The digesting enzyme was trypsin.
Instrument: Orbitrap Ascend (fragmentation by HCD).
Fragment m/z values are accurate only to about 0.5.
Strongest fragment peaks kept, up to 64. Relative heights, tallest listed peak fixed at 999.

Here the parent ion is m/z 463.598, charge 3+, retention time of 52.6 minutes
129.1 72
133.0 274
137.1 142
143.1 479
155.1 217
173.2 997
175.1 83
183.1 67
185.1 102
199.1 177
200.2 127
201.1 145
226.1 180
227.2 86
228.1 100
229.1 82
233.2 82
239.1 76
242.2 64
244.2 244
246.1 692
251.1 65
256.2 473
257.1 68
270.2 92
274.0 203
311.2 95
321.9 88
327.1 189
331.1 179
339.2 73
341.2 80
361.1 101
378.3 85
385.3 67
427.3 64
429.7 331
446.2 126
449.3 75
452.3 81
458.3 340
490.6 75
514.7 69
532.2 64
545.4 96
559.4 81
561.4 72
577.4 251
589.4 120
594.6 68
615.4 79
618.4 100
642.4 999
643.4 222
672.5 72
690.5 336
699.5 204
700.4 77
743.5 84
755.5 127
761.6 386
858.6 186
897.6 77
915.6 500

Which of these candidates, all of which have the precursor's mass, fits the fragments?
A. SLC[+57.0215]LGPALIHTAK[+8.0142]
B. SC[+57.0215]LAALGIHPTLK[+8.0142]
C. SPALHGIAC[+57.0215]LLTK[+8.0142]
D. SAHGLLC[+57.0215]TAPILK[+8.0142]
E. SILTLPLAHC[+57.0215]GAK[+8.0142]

A, which is SLC[+57.0215]LGPALIHTAK[+8.0142].

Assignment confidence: 0.99
Fragment annotation: y1-H2O at 137.1, y1 at 155.1, a2 at 173.2, b2-H2O at 183.1, b2 at 201.1, y2 at 226.1, y3 at 327.1, b7-H2O²⁺ at 341.2, b3 at 361.1, y8²⁺ at 429.7, y4-H2O or a4 at 446.2, y9-H2O²⁺ at 449.3, y9²⁺ at 458.3, y5-H2O at 559.4, y5 at 577.4, y12-H2O²⁺ at 642.4, y6-H2O at 672.5, y6 at 690.5, b7 at 699.5, b7 13C at 700.4, y7-H2O at 743.5, y7 at 761.6, y8 at 858.6, y9-H2O at 897.6, y9 at 915.6